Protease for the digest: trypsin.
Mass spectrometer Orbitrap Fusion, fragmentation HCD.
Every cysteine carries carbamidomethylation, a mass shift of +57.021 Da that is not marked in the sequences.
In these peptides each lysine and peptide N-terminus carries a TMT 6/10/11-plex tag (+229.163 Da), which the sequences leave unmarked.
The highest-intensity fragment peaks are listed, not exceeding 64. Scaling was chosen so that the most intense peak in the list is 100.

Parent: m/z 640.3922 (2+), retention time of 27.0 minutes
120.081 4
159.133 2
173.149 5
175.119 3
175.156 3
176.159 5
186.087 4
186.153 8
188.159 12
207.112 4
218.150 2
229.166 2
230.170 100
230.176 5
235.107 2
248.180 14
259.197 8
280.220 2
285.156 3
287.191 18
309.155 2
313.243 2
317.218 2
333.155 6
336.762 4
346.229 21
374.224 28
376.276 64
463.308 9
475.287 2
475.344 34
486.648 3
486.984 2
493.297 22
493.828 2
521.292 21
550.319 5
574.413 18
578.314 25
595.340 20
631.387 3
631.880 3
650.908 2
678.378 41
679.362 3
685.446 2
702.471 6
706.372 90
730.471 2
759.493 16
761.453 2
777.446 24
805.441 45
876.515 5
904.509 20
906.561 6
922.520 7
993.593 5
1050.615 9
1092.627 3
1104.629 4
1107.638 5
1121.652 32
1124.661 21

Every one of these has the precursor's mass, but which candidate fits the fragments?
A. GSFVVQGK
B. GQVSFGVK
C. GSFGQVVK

GSFGQVVK, candidate C. The b and y ions that match come to 8 for A, 6 for B and 14 for C.

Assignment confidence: 0.99
Assigned peaks: 376.276 y(1), 475.344 y(2), 574.413 y(3), 702.471 y(4), 759.493 y(5), 906.561 y(6), 993.593 y(7), 287.191 b(1), 374.224 b(2), 521.292 b(3), 578.314 b(4), 706.372 b(5), 805.441 b(6), 904.509 b(7), 685.446 y(4)-NH3, 259.197 a(1), 346.229 a(2), 493.297 a(3), 550.319 a(4), 678.378 a(5), 777.446 a(6), 876.515 a(7), 631.387 prec-H2O^2, 631.880 prec-NH3^2, 186.087 internal GQ, 207.112 internal SF-CO, 235.107 internal SF, 285.156 internal GQV, 333.155 internal FGQ, 120.081 imm. F, 230.170 intact tag